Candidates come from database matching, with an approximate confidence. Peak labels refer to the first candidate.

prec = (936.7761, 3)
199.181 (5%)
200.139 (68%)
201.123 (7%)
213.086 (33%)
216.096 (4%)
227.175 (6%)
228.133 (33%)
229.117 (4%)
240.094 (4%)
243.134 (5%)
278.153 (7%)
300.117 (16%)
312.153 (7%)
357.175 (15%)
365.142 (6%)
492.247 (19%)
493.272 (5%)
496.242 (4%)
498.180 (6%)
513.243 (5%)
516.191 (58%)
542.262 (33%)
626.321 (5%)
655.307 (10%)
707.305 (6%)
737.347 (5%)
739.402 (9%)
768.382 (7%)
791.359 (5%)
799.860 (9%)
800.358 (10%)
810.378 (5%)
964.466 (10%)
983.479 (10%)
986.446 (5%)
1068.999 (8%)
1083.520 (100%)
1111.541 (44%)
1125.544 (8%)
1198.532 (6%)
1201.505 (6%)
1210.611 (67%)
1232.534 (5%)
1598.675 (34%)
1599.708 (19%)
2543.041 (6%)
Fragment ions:
278.15	y2 +MK
492.25	y4 +DV
655.31	y5 +Y
768.38	y6 +L
1083.52	y9 +PSM
542.26	y9 2+
1198.53	y10 +D
799.86	y14 2+
228.13	b2 +NL
357.18	b3 +E
964.47	b8
1111.54	b9 +F
1210.61	b10 +V
810.38	b7-NH3
1069.00	b19-NH3 2+
200.14	a2
199.18	int LI-CO
201.12	int DL-CO
213.09	int PD
227.18	int LI
229.12	int DL
243.13	int LE
300.12	int PDS
312.15	int VPD
493.27	int LIEH
513.24	int EHFV
516.19	int PDSTD
707.31	int PSMLYD
800.36	y14 2+ isotope
ID: NLEDLIEHFVPDSTDPSMLYDVMK, 90%
Formula: C124H190N28O42S2; Precursor error: +1.1 ppm; Bonds covered: 11 of 23; Order taken from the database: N1-L2, D4-H8, P11-T14, P16-M18, D21-V22, M23-K24

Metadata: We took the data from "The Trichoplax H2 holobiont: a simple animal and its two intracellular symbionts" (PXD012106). The biological source of the sample is Trichoplax sp. H2. Recorded for this sample: material: whole animals. Digestion: trypsin. Fragmentation by HCD; spectra measured on Q Exactive.